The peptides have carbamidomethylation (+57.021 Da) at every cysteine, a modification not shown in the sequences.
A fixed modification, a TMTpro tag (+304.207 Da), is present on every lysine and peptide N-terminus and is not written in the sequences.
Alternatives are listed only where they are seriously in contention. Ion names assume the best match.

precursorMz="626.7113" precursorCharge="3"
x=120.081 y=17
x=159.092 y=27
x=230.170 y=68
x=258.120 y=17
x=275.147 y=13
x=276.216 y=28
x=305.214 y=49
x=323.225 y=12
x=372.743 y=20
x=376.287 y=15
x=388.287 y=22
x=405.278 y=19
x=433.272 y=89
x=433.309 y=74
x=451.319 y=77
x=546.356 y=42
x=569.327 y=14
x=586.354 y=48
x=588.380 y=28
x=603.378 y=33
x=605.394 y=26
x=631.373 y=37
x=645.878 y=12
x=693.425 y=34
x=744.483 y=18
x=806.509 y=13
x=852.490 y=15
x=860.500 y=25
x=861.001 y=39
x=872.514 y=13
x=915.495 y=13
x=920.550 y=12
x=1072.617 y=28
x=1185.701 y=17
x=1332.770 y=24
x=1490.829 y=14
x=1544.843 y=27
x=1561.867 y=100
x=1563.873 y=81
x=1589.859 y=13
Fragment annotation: imm. F 120.081, intact tag 305.214, y3^2 372.743, a1 405.278, b1 433.272, y1-H2O 433.309, y1 451.319, b2 546.356, y2 588.380, b9^2 645.878, b3 693.425, y3 744.483, b4 806.509, b6 920.550, y7 1072.617, y8 1185.701, y9 1332.770
Candidates, best first: {"QIFLGGVDRHK": "near certain"}
Monoisotopic mass: 1877.1132 Da | Bond coverage: 8 of 10 | Species: Rattus norvegicus | Order taken from the database: V7-D8

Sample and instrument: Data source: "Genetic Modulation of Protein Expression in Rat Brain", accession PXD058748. The biological material was derived from Rattus norvegicus. Recorded for this sample: material: whole brain. Digestion of the proteins employed trypsin. The mass spectrometer used was Orbitrap Fusion, with HCD as the fragmentation method.